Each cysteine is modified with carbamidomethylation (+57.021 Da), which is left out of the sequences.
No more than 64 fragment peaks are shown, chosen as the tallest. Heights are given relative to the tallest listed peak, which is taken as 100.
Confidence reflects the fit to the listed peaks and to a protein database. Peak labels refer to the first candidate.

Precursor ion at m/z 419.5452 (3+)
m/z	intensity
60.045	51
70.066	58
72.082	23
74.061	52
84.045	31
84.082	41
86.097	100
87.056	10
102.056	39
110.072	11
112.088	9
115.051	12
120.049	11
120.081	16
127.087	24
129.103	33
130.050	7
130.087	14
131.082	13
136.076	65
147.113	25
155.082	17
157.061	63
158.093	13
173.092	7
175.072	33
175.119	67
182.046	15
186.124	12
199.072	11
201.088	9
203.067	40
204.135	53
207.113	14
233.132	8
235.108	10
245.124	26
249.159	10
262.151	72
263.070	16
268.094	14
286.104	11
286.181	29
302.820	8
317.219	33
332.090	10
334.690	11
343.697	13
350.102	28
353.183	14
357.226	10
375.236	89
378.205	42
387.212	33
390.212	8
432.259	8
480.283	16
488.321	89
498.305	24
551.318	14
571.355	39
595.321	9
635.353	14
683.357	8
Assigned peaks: none
Plausible peptides: unassigned

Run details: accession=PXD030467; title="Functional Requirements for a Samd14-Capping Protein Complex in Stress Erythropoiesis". Recorded for this sample: organism: Mus musculus; material: G1E-ΔEnh cells, anti-HA pulldown. Recorded on Q Exactive.